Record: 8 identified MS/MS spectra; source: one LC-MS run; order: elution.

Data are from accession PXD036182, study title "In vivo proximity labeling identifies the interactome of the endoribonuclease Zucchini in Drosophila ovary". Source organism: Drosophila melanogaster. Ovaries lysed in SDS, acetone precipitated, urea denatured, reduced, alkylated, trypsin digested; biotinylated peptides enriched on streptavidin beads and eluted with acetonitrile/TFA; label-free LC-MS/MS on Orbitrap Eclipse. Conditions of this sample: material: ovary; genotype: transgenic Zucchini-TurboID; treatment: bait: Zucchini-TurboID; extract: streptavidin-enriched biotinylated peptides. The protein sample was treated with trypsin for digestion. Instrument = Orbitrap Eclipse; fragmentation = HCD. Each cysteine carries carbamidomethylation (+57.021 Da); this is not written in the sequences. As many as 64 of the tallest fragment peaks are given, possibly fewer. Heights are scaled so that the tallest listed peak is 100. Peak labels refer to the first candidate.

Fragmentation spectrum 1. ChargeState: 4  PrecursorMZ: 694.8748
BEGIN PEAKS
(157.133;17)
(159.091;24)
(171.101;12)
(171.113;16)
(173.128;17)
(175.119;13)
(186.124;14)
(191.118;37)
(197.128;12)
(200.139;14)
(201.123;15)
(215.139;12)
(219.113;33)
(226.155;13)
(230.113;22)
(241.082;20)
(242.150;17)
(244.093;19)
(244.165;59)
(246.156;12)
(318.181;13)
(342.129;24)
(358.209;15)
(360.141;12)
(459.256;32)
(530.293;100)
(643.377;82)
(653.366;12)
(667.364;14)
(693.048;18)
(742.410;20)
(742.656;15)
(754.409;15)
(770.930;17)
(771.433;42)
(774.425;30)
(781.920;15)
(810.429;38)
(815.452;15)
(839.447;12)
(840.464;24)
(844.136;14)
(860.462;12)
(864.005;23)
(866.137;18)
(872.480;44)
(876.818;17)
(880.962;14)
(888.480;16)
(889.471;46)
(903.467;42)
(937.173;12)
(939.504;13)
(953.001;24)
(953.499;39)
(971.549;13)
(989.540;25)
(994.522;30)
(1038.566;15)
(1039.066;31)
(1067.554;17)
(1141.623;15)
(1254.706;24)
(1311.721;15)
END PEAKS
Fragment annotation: immonium W = 159.091 | internal-IG = 171.113 | internal-VT-CO = 173.128 | internal-TL-H2O = 197.128 | internal-VT = 201.123 | internal-TL = 215.139 | y2-H2O = 226.155 | internal-TQ = 230.113 | b2-H2O = 241.082 | internal-LQ = 242.150 | y2 = 244.165 | b3-H2O = 342.129 | y3 = 358.209 | b3 = 360.141 | y4 = 459.256 | y5 = 530.293 | y6 = 643.377 | y7-NH3 = 754.409 | y7 = 771.433 | b14++ = 781.920 | b15++ = 810.429 | y8 = 872.480 | b16++ = 903.467 | b17++ = 953.001 | b17++ 13C = 953.499 | y9 = 971.549 | b18-H2O++ = 994.522 | b19++ = 1067.554 | b10 = 1141.623 | b11 = 1254.706 | b12 = 1311.721
Leading candidate: [Acetyl]-SETLQLRGTLIGHNGWVTQIATNPK
Chance of being right: 0.99
Competing matches: none

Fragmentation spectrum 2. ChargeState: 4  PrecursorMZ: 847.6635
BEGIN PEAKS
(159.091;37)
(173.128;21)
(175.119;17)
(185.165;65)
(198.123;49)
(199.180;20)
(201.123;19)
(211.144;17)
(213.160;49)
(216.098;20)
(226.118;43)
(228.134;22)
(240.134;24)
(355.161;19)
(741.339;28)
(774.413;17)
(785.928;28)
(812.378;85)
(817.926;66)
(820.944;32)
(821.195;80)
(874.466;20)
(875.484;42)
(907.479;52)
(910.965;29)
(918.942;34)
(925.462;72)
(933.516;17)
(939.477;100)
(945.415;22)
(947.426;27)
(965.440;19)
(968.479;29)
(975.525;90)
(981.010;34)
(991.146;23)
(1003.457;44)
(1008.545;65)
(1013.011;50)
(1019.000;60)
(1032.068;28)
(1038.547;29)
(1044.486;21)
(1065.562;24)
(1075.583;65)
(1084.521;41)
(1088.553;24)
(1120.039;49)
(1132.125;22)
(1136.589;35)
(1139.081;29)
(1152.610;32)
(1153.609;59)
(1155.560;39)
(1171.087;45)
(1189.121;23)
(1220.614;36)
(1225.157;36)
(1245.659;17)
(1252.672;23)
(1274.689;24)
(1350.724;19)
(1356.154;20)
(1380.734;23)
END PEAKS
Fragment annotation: immonium W = 159.091 | b2 = 211.144 | y15++ = 918.942 | b10-H2O = 947.426 | b10 = 965.440 | y16++ = 968.479 | y9 = 1003.457 | y17++ = 1019.000 | y18++ = 1084.521 | y19++ = 1120.039 | y20++ = 1155.560 | y25++ = 1356.154
Leading candidate: LPYATMGSGSLAAMTVFESRWKPDLSEEEGK
Chance of being right: 0.90
Competing matches: none

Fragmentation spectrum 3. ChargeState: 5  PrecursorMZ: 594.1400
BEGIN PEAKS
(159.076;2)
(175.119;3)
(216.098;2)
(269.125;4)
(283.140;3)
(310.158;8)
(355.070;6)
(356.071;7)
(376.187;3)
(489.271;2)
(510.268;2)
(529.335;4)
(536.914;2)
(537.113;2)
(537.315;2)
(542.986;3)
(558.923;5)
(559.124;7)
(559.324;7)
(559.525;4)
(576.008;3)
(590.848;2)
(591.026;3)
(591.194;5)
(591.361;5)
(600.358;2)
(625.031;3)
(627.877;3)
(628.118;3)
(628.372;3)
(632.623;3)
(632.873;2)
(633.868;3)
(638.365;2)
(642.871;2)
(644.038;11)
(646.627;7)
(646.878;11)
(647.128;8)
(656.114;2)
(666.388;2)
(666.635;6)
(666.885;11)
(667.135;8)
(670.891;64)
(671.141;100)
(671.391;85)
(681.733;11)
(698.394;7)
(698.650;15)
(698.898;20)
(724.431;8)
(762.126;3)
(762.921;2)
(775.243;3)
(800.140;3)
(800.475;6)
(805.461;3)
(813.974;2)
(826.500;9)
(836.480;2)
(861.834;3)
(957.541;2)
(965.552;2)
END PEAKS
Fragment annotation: b2 = 159.076 | y1 = 175.119 | b3-H2O = 269.125 | y24^5 = 536.914 | y24^5 13C = 537.113 | y24^5 13C2 = 537.315 | y14+++ = 542.986 | y15+++ = 576.008 | y16+++ = 625.031 | y17+++ = 644.038 | y18+++ = 681.733 | y19+++ = 724.431 | y20+++ = 762.126 | y21+++ = 800.140 | y21+++ 13C = 800.475 | y14-NH3++ = 805.461 | y14++ = 813.974 | y23+++ = 861.834 | y17++ = 965.552
Leading candidate: ASQPGQNLKLGFVAGVILRERLPAFER
Chance of being right: 0.90
Competing matches: none

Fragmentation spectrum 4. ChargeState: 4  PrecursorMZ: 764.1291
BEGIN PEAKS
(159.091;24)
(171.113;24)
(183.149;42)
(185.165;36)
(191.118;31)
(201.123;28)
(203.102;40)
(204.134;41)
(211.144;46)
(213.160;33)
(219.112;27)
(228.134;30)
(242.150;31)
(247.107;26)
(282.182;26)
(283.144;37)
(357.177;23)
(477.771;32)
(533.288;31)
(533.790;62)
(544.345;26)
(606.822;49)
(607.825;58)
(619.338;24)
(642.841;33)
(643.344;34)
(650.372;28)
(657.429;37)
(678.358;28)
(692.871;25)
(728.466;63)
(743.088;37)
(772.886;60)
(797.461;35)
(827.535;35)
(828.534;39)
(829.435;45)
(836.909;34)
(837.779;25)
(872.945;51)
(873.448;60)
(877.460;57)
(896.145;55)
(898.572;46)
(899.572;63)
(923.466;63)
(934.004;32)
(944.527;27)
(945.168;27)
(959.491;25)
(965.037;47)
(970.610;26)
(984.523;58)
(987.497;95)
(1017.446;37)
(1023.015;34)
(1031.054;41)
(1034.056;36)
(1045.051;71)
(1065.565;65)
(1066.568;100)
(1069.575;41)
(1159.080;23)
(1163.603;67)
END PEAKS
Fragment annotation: a2 = 283.144 | y10++ = 619.338 | y5 = 650.372 | y11++ = 692.871 | y12++ = 772.886 | y13++ = 829.435 | y14++ = 872.945 | y14++ 13C = 873.448 | y15++ = 923.466 | y17++ = 987.497 | y18++ = 1023.015 | y22++ = 1159.080
Leading candidate: YFAGNLASGGAAGATSLCFVYPLDFARTR
Chance of being right: 0.90
Competing matches: none

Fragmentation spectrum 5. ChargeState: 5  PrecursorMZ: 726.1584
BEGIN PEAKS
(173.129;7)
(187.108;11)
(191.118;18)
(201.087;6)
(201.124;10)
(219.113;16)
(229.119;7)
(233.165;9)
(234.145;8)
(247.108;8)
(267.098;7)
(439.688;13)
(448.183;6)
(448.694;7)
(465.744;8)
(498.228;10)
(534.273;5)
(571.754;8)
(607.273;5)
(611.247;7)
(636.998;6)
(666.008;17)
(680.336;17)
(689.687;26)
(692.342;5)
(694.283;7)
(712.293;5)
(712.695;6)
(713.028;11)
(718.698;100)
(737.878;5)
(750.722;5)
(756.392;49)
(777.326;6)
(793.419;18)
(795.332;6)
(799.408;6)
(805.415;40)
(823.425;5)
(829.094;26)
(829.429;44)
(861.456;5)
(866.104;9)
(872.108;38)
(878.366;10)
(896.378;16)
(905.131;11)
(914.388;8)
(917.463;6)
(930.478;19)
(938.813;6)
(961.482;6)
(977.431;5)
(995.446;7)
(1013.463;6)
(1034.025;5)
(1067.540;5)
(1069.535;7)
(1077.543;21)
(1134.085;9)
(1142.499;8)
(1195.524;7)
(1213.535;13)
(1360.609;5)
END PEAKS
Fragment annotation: internal-TV-CO = 173.129 | a2 = 191.118 | internal-EA = 201.087 | internal-TV = 201.124 | b2 = 219.113 | internal-VE = 229.119 | y2 = 234.145 | b5 = 448.183 | y8++ = 465.744 | y9++ = 534.273 | b6 = 611.247 | y18+++ = 636.998 | y19+++ = 666.008 | y6 = 680.336 | y20+++ = 689.687 | y13++ = 692.342 | b7-H2O = 694.283 | b7 = 712.293 | y21+++ = 718.698 | y22+++ = 756.392 | y7 = 793.419 | b8-H2O = 795.332 | y23+++ = 805.415 | y24+++ = 829.094 | y24+++ 13C = 829.429 | y25+++ = 872.108 | b9-H2O = 896.378 | y26+++ = 905.131 | b9 = 914.388 | y8 = 930.478 | y27+++ = 938.813 | b10-H2O = 995.446 | b10 = 1013.463 | y20++ = 1034.025 | y9 = 1067.540 | y21++ = 1077.543 | y22++ = 1134.085 | b11 = 1142.499 | b12-H2O = 1195.524 | b12 = 1213.535 | b13 = 1360.609
Leading candidate: FAGGDYTTTVEAFISASGRAIQGATSHHLGQNFSK
Chance of being right: 0.99
Competing matches: none

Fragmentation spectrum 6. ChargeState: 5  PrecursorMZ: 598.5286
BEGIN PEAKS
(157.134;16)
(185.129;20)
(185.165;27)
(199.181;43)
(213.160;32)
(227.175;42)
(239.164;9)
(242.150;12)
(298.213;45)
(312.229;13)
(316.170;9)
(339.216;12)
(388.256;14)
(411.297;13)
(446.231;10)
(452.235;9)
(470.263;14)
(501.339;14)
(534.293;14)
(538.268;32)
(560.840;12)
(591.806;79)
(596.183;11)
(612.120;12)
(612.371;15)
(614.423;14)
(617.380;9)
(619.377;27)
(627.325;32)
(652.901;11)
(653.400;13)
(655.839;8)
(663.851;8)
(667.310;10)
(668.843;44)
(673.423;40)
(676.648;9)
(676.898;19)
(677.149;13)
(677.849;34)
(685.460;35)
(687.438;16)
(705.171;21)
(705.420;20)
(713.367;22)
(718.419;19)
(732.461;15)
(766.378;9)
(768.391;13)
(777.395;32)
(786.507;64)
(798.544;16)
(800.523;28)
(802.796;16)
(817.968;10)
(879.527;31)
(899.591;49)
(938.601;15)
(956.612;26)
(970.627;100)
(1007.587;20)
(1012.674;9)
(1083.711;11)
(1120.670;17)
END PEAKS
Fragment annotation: internal-ALL = 298.213 | internal-MAL = 316.170 | b12+++ = 452.235 | b8++ = 470.263 | b9++ = 534.293 | y10++ = 560.840 | b10++ = 591.806 | y11++ = 617.380 | y6 = 619.377 | b11++ = 627.325 | y12++ = 652.901 | y12++ 13C = 653.400 | b12-H2O++ = 668.843 | b12++ = 677.849 | b13++ = 713.367 | y13++ = 718.419 | y7 = 732.461 | b14-H2O++ = 768.391 | b14++ = 777.395 | y15++ = 817.968 | y8 = 879.527 | y9 = 1007.587 | y10 = 1120.670
Leading candidate: LRPDRVAMQDATAQMALLQFISSGLKK
Chance of being right: 0.99
Competing matches: none
Probable co-eluting peptide: VLVLGGSGGVGTLAIQILK/3 at m/z 599.04, with b2 = 213.160 | b3 = 312.229 | y4 = 501.339 | y5 = 614.423 | y6 = 685.460 | y7 = 798.544 | y8 = 899.591 | y9 = 956.612

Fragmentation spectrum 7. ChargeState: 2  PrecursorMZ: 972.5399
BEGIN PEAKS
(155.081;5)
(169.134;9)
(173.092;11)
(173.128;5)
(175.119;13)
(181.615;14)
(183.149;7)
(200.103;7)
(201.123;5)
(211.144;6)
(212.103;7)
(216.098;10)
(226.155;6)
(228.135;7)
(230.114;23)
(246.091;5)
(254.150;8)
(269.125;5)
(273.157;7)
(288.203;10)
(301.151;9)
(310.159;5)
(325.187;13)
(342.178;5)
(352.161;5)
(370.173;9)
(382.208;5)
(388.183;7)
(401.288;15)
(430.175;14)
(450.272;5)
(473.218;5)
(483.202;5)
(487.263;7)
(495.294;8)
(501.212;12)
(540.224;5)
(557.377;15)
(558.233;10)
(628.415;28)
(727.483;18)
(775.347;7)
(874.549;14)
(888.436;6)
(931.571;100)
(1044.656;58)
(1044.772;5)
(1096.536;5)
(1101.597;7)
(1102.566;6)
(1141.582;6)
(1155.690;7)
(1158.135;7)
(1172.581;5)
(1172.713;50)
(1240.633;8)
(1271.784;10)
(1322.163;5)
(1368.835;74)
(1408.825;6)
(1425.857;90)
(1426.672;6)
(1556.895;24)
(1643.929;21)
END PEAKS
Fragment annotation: b2-H2O = 155.081 | b2 = 173.092 | y1 = 175.119 | internal-AGA = 200.103 | b3-H2O = 212.103 | internal-GAS = 216.098 | internal-VQ = 228.135 | b3 = 230.114 | internal-GPV = 254.150 | a4 = 273.157 | y2 = 288.203 | b4 = 301.151 | internal-PVQ = 325.187 | b5-H2O = 370.173 | internal-GPVQ = 382.208 | b5 = 388.183 | y3 = 401.288 | internal-PVQLG = 495.294 | b6-H2O = 501.212 | y5 = 557.377 | b7-H2O = 558.233 | y6 = 628.415 | y7 = 727.483 | y8 = 874.549 | y9 = 931.571 | y10 = 1044.656 | y11-NH3 = 1155.690 | y11 = 1172.713 | y12 = 1271.784 | y13 = 1368.835 | y14-NH3 = 1408.825 | y14 = 1425.857 | y15 = 1556.895 | y16 = 1643.929
Leading candidate: TAGASMGPVQLGFVAGVILR
Chance of being right: 0.99
Competing matches: none

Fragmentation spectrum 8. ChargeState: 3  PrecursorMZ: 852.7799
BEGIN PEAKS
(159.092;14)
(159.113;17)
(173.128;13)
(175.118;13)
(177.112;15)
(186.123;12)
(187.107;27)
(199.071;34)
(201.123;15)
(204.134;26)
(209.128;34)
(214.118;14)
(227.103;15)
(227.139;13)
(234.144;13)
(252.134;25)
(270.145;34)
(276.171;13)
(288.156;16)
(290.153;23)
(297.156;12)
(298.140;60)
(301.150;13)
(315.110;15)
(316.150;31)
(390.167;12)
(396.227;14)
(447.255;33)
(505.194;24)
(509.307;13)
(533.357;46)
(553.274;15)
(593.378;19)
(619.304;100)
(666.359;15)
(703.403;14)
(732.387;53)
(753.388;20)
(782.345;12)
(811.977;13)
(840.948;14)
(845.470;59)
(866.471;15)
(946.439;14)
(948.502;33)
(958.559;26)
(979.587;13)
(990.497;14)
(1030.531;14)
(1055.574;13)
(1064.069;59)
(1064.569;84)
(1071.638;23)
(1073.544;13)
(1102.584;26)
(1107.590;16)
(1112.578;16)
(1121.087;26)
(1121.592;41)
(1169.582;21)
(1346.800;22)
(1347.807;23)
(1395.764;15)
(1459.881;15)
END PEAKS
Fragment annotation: y2-H2O = 186.123 | y2-NH3 = 187.107 | b2-H2O = 199.071 | y2 = 204.134 | internal-VN = 214.118 | internal-PE = 227.103 | internal-FK = 276.171 | a3 = 288.156 | b3-H2O = 298.140 | y7-H2O++ = 301.150 | b3 = 316.150 | internal-PEY = 390.167 | y5 = 447.255 | internal-PEYD = 505.194 | y7 = 619.304 | y8 = 732.387 | y15++ = 811.977 | y9 = 845.470 | y10 = 958.559 | y19++ = 1064.069 | y19++ 13C = 1064.569 | y11 = 1071.638 | y20-NH3++ = 1112.578 | y20++ = 1121.087 | y20++ 13C = 1121.592 | y13 = 1346.800 | y13 13C = 1347.807 | y14 = 1459.881
Leading candidate: [Acetyl]-SSVNPEYDYLFKLLLIGDSGVGK
Chance of being right: 0.99
Competing matches: none